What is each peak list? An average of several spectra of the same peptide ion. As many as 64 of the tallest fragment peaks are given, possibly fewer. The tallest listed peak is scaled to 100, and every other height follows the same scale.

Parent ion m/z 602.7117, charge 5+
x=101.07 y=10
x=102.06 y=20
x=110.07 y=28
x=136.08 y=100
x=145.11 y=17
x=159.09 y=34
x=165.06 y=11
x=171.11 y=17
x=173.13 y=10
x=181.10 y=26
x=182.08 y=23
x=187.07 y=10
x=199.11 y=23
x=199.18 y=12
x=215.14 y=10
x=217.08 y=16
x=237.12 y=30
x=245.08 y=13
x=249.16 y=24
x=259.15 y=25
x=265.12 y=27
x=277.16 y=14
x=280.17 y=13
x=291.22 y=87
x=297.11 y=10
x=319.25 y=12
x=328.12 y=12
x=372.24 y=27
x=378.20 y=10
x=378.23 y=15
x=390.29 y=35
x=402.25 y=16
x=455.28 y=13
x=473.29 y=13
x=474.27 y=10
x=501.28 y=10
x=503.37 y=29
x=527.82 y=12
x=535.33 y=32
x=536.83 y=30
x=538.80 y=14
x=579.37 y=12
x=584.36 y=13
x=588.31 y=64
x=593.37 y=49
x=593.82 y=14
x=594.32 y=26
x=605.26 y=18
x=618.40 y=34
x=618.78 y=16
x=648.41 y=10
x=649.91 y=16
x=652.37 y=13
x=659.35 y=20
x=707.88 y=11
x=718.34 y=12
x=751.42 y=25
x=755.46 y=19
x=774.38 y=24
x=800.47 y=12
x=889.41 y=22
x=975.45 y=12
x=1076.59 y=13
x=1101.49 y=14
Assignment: (itraq4)-NITDADDETYIIPTVQSSFHDIVK(itraq4)
Posterior probability: 0.99
Mods: an iTRAQ 4-plex tag on the N-terminus and an iTRAQ 4-plex tag on K24; Chemical formula: C128[13C]6H209N31[15N]2O45; Monoisotopic mass: 3008.5222 Da
Assignments: immonium Q at 101.07, immonium E at 102.06, immonium H at 110.07, immonium Y at 136.08, whole tag at 145.11, int(PT-CO) at 171.11, int(PT-H2O) at 181.10, int(DA) at 187.07, int(PT) at 199.11, int(IT) at 215.14, int(TD) at 217.08, int(TY-CO) at 237.12, int(DE) at 245.08, int(YI-CO) at 249.16, b1 at 259.15, int(TY) at 265.12, int(YI) at 277.16, y1 at 291.22, b2 at 372.24, int(TYI) at 378.20, y5^2+ at 378.23, y2 at 390.29, b3-H2O at 455.28, b3 at 473.29, y12^3+ at 501.28, y3 at 503.37, y8^2+ at 538.80, b4 at 588.31, y9-H2O^2+ at 593.82, y9-NH3^2+ at 594.32, y4 at 618.40, y10^2+ at 652.37, b5 at 659.35, y12^2+ at 751.42, y5 at 755.46, b6 at 774.38, b7 at 889.41, y8 at 1076.59, b9-H2O at 1101.49

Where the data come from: Source organism: Plasmodium falciparum. Fragmented using HCD.